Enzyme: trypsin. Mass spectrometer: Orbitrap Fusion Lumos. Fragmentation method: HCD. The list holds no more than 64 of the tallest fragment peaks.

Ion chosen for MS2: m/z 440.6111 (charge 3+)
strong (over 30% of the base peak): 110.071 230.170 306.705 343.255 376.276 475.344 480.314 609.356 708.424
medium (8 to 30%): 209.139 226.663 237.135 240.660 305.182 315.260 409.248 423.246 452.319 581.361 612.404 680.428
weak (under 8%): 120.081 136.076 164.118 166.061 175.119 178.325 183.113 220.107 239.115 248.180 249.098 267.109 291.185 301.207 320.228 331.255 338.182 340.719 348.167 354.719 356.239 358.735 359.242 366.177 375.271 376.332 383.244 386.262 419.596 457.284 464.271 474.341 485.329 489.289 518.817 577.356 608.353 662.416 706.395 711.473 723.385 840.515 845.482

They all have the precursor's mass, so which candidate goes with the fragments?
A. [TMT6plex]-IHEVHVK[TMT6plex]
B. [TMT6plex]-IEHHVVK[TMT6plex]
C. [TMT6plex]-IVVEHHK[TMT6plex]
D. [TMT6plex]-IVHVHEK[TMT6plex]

Candidate A. Counting the matched b and y ions gives 17 for A, 10 for B, 3 for C and 3 for D.

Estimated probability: 0.99
Interpreted peaks: 376.276 is y1 | 475.344 is y2 | 110.071 is immonium H | 609.356 is b3 | 230.170 is intact tag | 480.314 is b2 | 708.424 is b4 | 343.255 is b1 | 306.705 is y3^2 | 612.404 is y3 | 305.182 is b3^2 | 209.139 is int VH-CO | 240.660 is b2^2 | 581.361 is a3 | 315.260 is a1 | 237.135 is int VH | 680.428 is a4 | 423.246 is b5^2 | 452.319 is a2 | 267.109 is int HE | 711.473 is y4 | 366.177 is int HEV | 348.167 is int HEV-H2O | 354.719 is b4^2 | 489.289 is y6^2 | 356.239 is y4^2 | 840.515 is y5 | 249.098 is int HE-H2O | 845.482 is b5 | 239.115 is int HE-CO